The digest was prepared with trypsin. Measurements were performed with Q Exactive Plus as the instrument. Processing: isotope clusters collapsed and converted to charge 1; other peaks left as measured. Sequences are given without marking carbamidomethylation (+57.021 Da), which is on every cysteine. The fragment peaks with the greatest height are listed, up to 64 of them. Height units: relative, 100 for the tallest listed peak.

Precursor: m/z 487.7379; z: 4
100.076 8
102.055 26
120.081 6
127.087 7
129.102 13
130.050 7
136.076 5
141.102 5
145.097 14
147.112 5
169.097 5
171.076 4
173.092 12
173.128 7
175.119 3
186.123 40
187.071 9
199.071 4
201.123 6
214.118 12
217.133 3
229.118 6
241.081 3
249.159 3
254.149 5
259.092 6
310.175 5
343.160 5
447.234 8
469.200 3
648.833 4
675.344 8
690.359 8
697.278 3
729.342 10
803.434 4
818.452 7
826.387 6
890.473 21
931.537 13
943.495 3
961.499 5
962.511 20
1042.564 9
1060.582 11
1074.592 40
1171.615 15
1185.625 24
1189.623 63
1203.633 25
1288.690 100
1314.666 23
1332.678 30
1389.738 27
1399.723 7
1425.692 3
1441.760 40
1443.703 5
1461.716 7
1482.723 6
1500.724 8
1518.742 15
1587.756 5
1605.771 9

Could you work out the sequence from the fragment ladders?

The precursor's neutral mass is 1946.922 Da, given m/z 487.7379 and charge 4+.

Reading from the C-terminal end, the y series starts at water plus a proton (19.018):
y1 147.112: +128.094 = K
y2 310.175: +163.063 = Y
y3 447.234: +137.059 = H
y5 675.344: +228.110 = a mass that would fit D + L/I, or E + V, or M + P
y6 803.434: +128.090 = K
y7 890.473: +87.039 = S
y8 961.499: +71.026 = A
y9 1074.592: +113.093 = L/I
y10 1203.633: +129.041 = E
y11 1332.678: +129.045 = E
y12 1461.716: +129.038 = E
y13 1518.742: +57.026 = G
y14 1605.771: +87.029 = S
From the last y ion up to MH+: 342.16 = a stretch of undetermined residues

Stepping through the b ions from the N-terminus, beginning from a proton (1.007):
b2 214.118: +213.111 = a mass that would fit G + R, or N + V
b3 343.160: +129.042 = E

Reading, N- to C-terminus: [213.111 Da]ESGEEELASK[228.110 Da]HYK (unresolved stretches are given as masses). Mass does not tell L from I, so L stands for either.

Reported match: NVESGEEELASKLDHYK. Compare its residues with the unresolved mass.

213.111: NV, 213.111 by calculation
228.110: LD, 228.111 by calculation
Calculated mass 1946.922 Da; observed 1946.922 Da.

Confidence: confident
Fragment annotation: imm E 102.055, y1-H2O 129.102, imm Y 136.076, y1 147.112, a2 186.123, b2 214.118, y2 310.175, b3 343.160, y3 447.234, b5-H2O 469.200, y5 675.344, y6 803.434, y7 890.473, y8-H2O 943.495, y8 961.499, y9 1074.592, y10-H2O 1185.625, y10 1203.633, y11-H2O 1314.666, y11 1332.678, y12-H2O 1443.703, y12 1461.716, y13-H2O 1500.724, y13 1518.742, y14-H2O 1587.756, y14 1605.771